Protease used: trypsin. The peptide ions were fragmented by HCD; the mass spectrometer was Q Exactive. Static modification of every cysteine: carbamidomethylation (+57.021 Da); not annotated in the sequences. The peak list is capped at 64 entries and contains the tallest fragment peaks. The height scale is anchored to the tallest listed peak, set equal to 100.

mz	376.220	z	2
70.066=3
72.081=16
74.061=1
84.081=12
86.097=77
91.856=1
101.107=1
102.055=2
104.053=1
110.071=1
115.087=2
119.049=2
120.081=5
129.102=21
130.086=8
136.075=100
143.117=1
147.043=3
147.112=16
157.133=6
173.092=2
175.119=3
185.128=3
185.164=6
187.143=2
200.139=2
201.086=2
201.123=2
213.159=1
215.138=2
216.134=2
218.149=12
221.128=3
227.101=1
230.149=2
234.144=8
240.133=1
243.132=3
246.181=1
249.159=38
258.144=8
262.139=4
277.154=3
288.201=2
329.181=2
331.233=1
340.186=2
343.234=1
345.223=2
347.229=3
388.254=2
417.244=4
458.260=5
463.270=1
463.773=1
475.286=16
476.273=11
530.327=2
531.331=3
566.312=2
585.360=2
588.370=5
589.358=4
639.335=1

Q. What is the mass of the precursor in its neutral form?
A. It is 750.425 Da, since (m/z − 1.00728) × 2 gives that value.

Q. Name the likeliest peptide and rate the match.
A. YLSGIAK, almost certain, 99%

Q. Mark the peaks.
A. {"K-NH3 immonium": 84.081, "L/I immonium": 86.097, "K immonium": 101.107, "y1-H2O": 129.102, "y1-NH3": 130.086, "Y immonium": 136.075, "y1": 147.112, "IA-CO internal": 157.133, "IA internal": 185.128, "y2-H2O": 200.139, "y2-NH3": 201.123, "y2": 218.149, "LSG-H2O internal": 240.133, "a2": 249.159, "LSG internal": 258.144, "b2": 277.154, "SGIA internal": 329.181, "y3": 331.233, "y4": 388.254, "y5-NH3": 458.260, "y5": 475.286, "y6": 588.370}

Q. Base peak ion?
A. The signal at m/z 136.075 is annotated Y immonium: the immonium ion of tyrosine.

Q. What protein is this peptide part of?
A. Acid phosphatase PHO12 (PHO12, P38693), residues 234 to 240 (other genes whose proteins hold it: 1).

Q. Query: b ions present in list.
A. b2.

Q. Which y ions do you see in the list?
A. y1, y2, y3, y4, y5 and y6.